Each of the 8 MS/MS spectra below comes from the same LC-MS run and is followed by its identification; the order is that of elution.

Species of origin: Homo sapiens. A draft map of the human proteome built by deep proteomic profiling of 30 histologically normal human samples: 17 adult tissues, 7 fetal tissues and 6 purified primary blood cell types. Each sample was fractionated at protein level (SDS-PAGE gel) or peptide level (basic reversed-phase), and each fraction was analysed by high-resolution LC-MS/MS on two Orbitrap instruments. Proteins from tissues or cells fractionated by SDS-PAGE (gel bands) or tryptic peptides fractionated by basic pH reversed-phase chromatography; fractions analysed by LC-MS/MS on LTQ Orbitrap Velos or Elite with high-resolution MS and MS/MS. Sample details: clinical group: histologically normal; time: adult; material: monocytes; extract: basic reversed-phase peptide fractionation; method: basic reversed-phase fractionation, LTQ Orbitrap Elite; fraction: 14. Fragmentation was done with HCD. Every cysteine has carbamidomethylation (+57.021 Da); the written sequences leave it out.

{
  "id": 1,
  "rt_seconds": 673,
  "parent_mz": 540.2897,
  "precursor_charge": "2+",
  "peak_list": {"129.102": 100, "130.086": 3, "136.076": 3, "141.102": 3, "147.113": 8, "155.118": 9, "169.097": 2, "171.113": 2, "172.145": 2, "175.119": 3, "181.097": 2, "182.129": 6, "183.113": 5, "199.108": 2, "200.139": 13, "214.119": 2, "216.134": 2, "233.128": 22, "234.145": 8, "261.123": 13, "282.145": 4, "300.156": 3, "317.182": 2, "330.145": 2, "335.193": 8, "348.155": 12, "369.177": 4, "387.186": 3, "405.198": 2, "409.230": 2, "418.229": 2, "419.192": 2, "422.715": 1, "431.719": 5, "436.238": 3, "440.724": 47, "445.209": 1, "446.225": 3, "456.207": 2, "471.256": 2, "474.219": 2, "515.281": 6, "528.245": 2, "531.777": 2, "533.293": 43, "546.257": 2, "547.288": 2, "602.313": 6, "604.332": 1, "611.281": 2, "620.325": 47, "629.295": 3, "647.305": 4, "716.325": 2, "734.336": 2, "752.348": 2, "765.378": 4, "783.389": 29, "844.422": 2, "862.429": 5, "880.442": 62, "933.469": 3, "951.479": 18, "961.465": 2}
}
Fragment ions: 147.113 [y1] | 234.145 [y2] | 335.193 [y3] | 436.238 [y4] | 533.293 [y5] | 620.325 [y6] | 783.389 [y7] | 880.442 [y8] | 440.724 [y8++] | 951.479 [y9] | 200.139 [b2] | 547.288 [b5] | 933.469 [b9] | 129.102 [y1-H2O] | 130.086 [y1-NH3] | 216.134 [y2-H2O] | 317.182 [y3-H2O] | 418.229 [y4-H2O] | 515.281 [y5-H2O] | 602.313 [y6-H2O] | 765.378 [y7-H2O] | 862.429 [y8-H2O] | 431.719 [y8-H2O++] | 182.129 [b2-H2O] | 183.113 [b2-NH3] | 172.145 [a2] | 531.777 [precursor-NH3++] | 141.102 [int AP-CO] | 169.097 [int AP] | 171.113 [int PT-CO] | 181.097 [int PT-H2O] | 199.108 [int PT] | 233.128 [int PY-CO] | 261.123 [int PY] | 282.145 [int PTT-H2O] | 300.156 [int PTT] | 330.145 [int PYS-H2O] | 348.155 [int PYS] | 387.186 [int SPTT] | 419.192 [int APYS] | 445.209 [int PYSP] | 546.257 [int PYSPT] | 647.305 [int PYSPTT] | 136.076 [Y immonium]
Suggested sequence: KAPYSPTTSK, almost certain, 99%
Chemical formula: C48H78N12O16
Bond coverage: 9 of 9
Organism: Homo sapiens
Neutral mass: 1078.565 Da
Order not shown by the fragments: none

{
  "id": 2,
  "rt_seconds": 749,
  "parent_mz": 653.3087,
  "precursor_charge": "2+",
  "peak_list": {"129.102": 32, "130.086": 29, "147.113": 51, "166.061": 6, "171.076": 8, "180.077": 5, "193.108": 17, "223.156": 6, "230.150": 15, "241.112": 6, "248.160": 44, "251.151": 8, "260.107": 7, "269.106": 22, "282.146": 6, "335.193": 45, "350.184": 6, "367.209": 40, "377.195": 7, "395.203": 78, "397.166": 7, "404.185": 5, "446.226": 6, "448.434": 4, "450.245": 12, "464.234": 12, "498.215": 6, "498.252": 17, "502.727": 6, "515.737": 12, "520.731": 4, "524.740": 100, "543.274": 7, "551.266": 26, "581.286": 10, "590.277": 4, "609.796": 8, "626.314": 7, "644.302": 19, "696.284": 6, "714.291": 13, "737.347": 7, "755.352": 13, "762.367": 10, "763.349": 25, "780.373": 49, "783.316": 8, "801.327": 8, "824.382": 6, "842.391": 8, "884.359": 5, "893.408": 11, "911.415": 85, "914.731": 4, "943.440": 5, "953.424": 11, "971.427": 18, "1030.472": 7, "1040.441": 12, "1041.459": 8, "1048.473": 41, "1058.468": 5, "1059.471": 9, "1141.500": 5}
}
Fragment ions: 147.113 [y1] | 248.160 [y2] | 335.193 [y3] | 464.234 [y4] | 551.266 [y5] | 780.373 [y7] | 911.415 [y8] | 1048.473 [y9] | 524.740 [y9++] | 581.286 [y10++] | 609.796 [y11++] | 395.203 [b4] | 755.352 [b7] | 842.391 [b8] | 971.427 [b9] | 1058.468 [b10] | 129.102 [y1-H2O] | 130.086 [y1-NH3] | 446.226 [y4-H2O] | 762.367 [y7-H2O] | 763.349 [y7-NH3] | 893.408 [y8-H2O] | 1030.472 [y9-H2O] | 515.737 [y9-H2O++] | 377.195 [b4-H2O] | 737.347 [b7-H2O] | 953.424 [b9-H2O] | 1040.441 [b10-H2O] | 520.731 [b10-H2O++] | 1141.500 [b11-H2O] | 230.150 [a3] | 367.209 [a4] | 644.302 [precursor-H2O++] | 223.156 [int IH-CO] | 241.112 [int HM-CO] | 251.151 [int IH] | 260.107 [int MQ] | 269.106 [int HM] | 397.166 [int HMQ] | 498.215 [int HMQT]
Suggested sequence: SGIHMQTSESTK, almost certain, 99%
Chemical formula: C52H88N16O21S
Bond coverage: 10 of 11
Organism: Homo sapiens
Neutral mass: 1304.603 Da
Order not shown by the fragments: Q6-T7

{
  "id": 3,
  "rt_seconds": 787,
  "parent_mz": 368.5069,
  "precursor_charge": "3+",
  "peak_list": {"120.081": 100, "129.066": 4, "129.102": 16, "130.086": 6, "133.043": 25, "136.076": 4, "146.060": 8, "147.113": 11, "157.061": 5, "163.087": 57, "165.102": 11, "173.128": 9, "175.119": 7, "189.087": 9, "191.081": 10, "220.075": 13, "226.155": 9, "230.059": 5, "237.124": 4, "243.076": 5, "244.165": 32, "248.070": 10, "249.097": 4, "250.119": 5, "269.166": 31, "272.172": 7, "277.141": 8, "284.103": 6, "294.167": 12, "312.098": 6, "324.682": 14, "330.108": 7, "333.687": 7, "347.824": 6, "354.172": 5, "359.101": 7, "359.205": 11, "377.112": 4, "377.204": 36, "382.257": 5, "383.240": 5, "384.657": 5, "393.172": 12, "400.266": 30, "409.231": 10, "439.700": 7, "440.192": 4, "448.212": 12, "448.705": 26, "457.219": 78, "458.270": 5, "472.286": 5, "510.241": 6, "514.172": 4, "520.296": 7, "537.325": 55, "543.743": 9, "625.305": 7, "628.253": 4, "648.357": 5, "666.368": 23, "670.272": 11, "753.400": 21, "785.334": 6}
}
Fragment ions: 147.113 [y1] | 244.165 [y2] | 400.266 [y3] | 537.325 [y4] | 269.166 [y4++] | 666.368 [y5] | 333.687 [y5++] | 753.400 [y6] | 377.204 [y6++] | 457.219 [y7++] | 191.081 [b1] | 129.102 [y1-H2O] | 130.086 [y1-NH3] | 226.155 [y2-H2O] | 382.257 [y3-H2O] | 383.240 [y3-NH3] | 520.296 [y4-NH3] | 648.357 [y5-H2O] | 324.682 [y5-H2O++] | 448.212 [y7-H2O++] | 448.705 [y7-NH3++] | 163.087 [a1] | 220.075 [int CS-CO] | 230.059 [int CS-H2O] | 248.070 [int CS] | 294.167 [int HR] | 359.101 [int CSE-H2O] | 377.112 [int CSE] | 510.241 [int SEHR] | 514.172 [int CSEH] | 120.081 [F immonium] | 133.043 [C(cam) immonium]
Suggested sequence: [+43.0058]-FCSEHRPK, almost certain, 99%
Chemical formula: C46H70N16O14S
Bond coverage: 7 of 7
Organism: Homo sapiens
Neutral mass: 1102.499 Da
Order not shown by the fragments: none

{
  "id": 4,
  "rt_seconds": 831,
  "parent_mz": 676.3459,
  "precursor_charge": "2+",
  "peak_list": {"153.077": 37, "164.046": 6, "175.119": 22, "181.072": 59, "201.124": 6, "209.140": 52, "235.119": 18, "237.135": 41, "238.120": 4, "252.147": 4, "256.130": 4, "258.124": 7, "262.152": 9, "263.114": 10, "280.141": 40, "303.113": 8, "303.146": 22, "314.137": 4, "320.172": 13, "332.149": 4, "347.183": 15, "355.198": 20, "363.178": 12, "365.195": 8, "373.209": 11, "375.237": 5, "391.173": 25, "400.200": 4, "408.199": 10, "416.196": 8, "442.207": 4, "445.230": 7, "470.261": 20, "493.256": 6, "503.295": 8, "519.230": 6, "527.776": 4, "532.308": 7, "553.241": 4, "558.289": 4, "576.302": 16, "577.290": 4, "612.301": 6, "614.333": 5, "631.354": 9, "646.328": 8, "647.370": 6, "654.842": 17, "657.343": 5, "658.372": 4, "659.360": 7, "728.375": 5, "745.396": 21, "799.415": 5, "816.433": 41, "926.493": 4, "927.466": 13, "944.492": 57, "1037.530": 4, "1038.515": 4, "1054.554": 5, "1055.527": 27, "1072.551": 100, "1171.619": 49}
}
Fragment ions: 175.119 [y1] | 262.152 [y2] | 375.237 [y3] | 503.295 [y4] | 631.354 [y5] | 745.396 [y6] | 816.433 [y7] | 944.492 [y8] | 1072.551 [y9] | 1171.619 [y10] | 181.072 [b1] | 280.141 [b2] | 408.199 [b3] | 614.333 [y5-NH3] | 728.375 [y6-NH3] | 799.415 [y7-NH3] | 927.466 [y8-NH3] | 1055.527 [y9-NH3] | 527.776 [y9-H2O++] | 391.173 [b3-NH3] | 519.230 [b4-NH3] | 416.196 [b7-H2O++] | 153.077 [a1] | 252.147 [a2] | 201.124 [int LS] | 442.207 [int QQAN]
Suggested sequence: [+43.0058]-HVQQANQQLSR, almost certain, 99%
Chemical formula: C54H90N22O19
Bond coverage: 10 of 10
Organism: Homo sapiens
Neutral mass: 1350.677 Da
Order not shown by the fragments: none

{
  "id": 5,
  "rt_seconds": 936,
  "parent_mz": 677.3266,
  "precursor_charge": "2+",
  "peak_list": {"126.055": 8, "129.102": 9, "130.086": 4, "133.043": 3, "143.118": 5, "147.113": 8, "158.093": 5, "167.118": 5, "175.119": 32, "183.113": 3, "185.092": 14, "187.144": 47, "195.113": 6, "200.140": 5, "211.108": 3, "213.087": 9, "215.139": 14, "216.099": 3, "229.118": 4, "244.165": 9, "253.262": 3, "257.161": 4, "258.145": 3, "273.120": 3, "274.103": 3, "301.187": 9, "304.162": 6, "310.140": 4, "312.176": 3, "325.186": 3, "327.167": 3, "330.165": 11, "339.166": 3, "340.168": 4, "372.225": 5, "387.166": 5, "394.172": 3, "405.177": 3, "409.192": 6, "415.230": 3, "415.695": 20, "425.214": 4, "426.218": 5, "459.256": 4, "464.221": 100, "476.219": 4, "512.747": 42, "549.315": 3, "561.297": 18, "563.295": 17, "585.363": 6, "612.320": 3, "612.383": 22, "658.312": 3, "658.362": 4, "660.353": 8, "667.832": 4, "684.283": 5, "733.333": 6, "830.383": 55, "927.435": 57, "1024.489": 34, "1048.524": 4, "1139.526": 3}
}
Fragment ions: 147.113 [y1] | 244.165 [y2] | 301.187 [y3] | 372.225 [y4] | 459.256 [y5] | 733.333 [y7] | 830.383 [y8] | 415.695 [y8++] | 927.435 [y9] | 464.221 [y9++] | 1024.489 [y10] | 512.747 [y10++] | 215.139 [b2] | 330.165 [b3] | 129.102 [y1-H2O] | 130.086 [y1-NH3] | 187.144 [a2] | 167.118 [int PP-CO] | 185.092 [int DP-CO] | 195.113 [int PP] | 213.087 [int DP] | 216.099 [int SAG] | 229.118 [int LD] | 310.140 [int DPP] | 133.043 [C(cam) immonium]
Suggested sequence: TLDPPPNCSAGPK, almost certain, 99%
Chemical formula: C57H92N16O20S
Bond coverage: 10 of 12
Neutral mass: 1352.639 Da
Order not shown by the fragments: T1-L2, N7-C8

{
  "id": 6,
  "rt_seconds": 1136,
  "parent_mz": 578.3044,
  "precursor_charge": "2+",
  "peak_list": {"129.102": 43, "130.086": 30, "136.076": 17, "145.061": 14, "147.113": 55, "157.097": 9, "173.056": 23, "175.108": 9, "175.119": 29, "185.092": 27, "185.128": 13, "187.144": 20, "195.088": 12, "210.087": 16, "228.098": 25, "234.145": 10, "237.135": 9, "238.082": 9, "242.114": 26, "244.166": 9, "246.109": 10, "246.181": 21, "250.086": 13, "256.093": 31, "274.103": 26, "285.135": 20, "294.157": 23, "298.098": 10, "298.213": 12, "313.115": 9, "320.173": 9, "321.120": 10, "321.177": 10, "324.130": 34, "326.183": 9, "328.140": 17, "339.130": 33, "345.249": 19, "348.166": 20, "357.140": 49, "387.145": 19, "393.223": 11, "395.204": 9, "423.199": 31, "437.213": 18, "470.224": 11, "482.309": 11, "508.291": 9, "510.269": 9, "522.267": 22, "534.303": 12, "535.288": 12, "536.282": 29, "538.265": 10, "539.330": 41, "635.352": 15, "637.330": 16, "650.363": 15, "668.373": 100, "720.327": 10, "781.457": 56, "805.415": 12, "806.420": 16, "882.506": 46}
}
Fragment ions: 147.113 [y1] | 246.181 [y2] | 345.249 [y3] | 482.309 [y4] | 539.330 [y5] | 668.373 [y6] | 781.457 [y7] | 882.506 [y8] | 173.056 [b2] | 274.103 [b3] | 129.102 [y1-H2O] | 130.086 [y1-NH3] | 650.363 [y6-H2O] | 256.093 [b3-H2O] | 357.140 [b4-H2O] | 470.224 [b5-H2O] | 145.061 [a2] | 246.109 [a3] | 195.088 [int GH] | 237.135 [int HV] | 294.157 [int GHV] | 324.130 [int EGH] | 393.223 [int GHVV] | 423.199 [int EGHV] | 437.213 [int IEGH]
Suggested sequence: N[+0.9840]GTTIEGHVVK, almost certain, 99%
Chemical formula: C49H82N14O18
Bond coverage: 9 of 10
Neutral mass: 1154.594 Da
Order not shown by the fragments: N1-G2

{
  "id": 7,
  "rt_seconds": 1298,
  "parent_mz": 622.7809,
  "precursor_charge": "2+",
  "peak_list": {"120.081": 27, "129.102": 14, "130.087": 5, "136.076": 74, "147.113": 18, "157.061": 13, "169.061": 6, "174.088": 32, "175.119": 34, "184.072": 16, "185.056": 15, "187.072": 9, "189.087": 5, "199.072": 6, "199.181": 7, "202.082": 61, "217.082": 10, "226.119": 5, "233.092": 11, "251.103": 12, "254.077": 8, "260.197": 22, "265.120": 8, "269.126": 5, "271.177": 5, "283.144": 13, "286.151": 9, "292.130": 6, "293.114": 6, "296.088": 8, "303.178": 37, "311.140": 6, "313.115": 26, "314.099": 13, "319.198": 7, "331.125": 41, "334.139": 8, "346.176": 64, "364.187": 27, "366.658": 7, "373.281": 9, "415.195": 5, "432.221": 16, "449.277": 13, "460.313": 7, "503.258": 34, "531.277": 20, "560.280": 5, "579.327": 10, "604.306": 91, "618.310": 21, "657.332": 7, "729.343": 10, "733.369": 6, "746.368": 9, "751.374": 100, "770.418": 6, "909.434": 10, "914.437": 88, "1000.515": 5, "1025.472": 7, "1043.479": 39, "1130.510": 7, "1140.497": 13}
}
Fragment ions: 175.119 [y1] | 303.178 [y2] | 432.221 [y3] | 503.258 [y4] | 604.306 [y5] | 751.374 [y6] | 914.437 [y7] | 1043.479 [y8] | 1130.510 [y9] | 202.082 [b2] | 331.125 [b3] | 286.151 [y2-NH3] | 415.195 [y3-NH3] | 733.369 [y6-H2O] | 1025.472 [y8-H2O] | 184.072 [b2-H2O] | 185.056 [b2-NH3] | 313.115 [b3-H2O] | 314.099 [b3-NH3] | 174.088 [a2] | 189.087 [int SE-CO] | 199.072 [int SE-H2O] | 217.082 [int SE] | 265.120 [int EY-CO] | 283.144 [int YF-CO] | 293.114 [int EY] | 311.140 [int YF] | 120.081 [F immonium] | 136.076 [Y immonium]
Suggested sequence: NSEYFTAEQR, almost certain, 99%
Chemical formula: C53H77N15O20
Bond coverage: 9 of 9
Organism: Homo sapiens
Neutral mass: 1243.547 Da
Order not shown by the fragments: none

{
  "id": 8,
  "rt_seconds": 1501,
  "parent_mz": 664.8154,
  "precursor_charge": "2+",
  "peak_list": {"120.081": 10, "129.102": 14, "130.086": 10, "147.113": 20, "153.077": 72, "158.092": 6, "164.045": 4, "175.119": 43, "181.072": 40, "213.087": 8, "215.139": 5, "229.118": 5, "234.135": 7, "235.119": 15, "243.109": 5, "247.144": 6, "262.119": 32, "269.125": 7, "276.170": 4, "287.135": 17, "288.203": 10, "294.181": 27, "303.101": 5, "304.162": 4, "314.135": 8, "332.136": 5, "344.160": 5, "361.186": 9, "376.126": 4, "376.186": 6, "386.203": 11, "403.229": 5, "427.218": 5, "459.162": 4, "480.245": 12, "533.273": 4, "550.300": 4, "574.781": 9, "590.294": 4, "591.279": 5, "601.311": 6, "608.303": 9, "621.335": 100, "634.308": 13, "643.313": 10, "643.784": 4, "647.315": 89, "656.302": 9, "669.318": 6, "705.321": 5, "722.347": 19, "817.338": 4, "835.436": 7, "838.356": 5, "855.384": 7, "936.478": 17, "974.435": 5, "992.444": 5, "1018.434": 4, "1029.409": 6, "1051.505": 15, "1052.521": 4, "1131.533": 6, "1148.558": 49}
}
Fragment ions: 147.113 [y1] | 294.181 [y2] | 480.245 [y4] | 608.303 [y5] | 722.347 [y6] | 835.436 [y7] | 936.478 [y8] | 1051.505 [y9] | 1148.558 [y10] | 574.781 [y10++] | 181.072 [b1] | 129.102 [y1-H2O] | 130.086 [y1-NH3] | 276.170 [y2-H2O] | 590.294 [y5-H2O] | 591.279 [y5-NH3] | 705.321 [y6-NH3] | 1131.533 [y10-NH3] | 153.077 [a1] | 656.302 [precursor-NH3++] | 314.135 [int PDT] | 427.218 [int PDTL] | 669.318 [int PDTLNQ] | 120.081 [F immonium]
Suggested sequence: [+43.0058]-HPDTLNQGEFK, almost certain, 99%
Chemical formula: C57H85N17O20
Bond coverage: 9 of 10
Organism: Homo sapiens
Neutral mass: 1327.616 Da
Order not shown by the fragments: G8-E9